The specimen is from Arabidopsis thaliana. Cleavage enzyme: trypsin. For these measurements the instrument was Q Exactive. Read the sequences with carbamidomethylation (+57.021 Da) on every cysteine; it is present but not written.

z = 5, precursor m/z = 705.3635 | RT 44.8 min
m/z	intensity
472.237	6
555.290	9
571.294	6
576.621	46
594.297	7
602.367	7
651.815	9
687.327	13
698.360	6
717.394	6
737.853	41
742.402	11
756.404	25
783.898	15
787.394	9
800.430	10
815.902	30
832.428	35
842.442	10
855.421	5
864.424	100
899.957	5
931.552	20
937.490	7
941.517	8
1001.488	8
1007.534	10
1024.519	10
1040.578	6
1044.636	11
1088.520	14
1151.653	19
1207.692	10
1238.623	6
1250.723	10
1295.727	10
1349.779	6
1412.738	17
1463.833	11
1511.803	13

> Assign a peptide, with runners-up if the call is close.
M(ox)NPLVSLLHLYDVVNAPGVTADVSHM(ox)DTGAVVR
Estimated confidence: secure

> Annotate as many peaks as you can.
  864.42 y8
  576.62 y17³⁺
  737.85 y14²⁺
  815.90 y16²⁺
  756.40 b13²⁺
  1412.74 b12
  783.90 y16-CH4SO²⁺
  1088.52 y10
  687.33 y13²⁺
  1511.80 b13
  1024.52 y10-CH4SO
  800.43 y8-CH4SO
  787.39 y15²⁺
  651.82 y12²⁺
  1001.49 y9
  602.37 y6
  937.49 y9-CH4SO
  594.30 y11²⁺
  717.39 y7
  698.36 b12-NH3²⁺
  571.29 b5
  1238.62 y12-CH4SO
  855.42 y17-H2O²⁺
  899.96 y18²⁺

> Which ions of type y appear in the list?
y6, y7, y8, y9, y10, y11, y12, y13, y14, y15, y16, y17 and y18.